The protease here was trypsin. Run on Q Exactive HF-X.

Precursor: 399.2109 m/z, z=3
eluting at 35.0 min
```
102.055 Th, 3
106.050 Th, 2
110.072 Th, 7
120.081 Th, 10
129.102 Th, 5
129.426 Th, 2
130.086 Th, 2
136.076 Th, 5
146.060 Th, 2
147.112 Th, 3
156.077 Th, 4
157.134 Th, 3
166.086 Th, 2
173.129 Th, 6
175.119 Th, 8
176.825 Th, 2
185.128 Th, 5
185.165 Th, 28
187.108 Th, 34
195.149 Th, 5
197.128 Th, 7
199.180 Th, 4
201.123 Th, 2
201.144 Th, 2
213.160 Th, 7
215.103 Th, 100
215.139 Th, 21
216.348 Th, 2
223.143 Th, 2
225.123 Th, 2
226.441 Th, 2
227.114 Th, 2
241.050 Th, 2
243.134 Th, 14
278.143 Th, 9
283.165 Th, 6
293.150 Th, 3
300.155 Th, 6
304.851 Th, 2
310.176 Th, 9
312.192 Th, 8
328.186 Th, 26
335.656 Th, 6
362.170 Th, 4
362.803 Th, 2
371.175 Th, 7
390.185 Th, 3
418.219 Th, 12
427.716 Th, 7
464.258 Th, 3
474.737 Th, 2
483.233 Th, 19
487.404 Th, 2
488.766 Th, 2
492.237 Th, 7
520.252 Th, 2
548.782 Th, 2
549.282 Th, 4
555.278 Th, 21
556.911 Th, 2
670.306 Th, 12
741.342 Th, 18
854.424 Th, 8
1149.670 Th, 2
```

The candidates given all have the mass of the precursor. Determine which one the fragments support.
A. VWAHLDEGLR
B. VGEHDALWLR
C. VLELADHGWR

Answer: C
A count of matched b and y ions gives 2 for A, 2 for B and 13 for C.

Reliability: 0.99
Identified fragments:
imm. E: 102.06
imm. H: 110.07
y1: 175.12
a2: 185.17
b2-H2O: 195.15
b2: 213.16
y4 2+: 278.14
LAD internal: 300.16
y5 2+: 335.66
y6-H2O 2+: 362.17
y6 2+: 371.18
y3: 418.22
y7 2+: 427.72
y8-H2O 2+: 483.23
y8 2+: 492.24
y9 2+: 548.78
y4: 555.28
y5: 670.31
y6: 741.34
y7: 854.42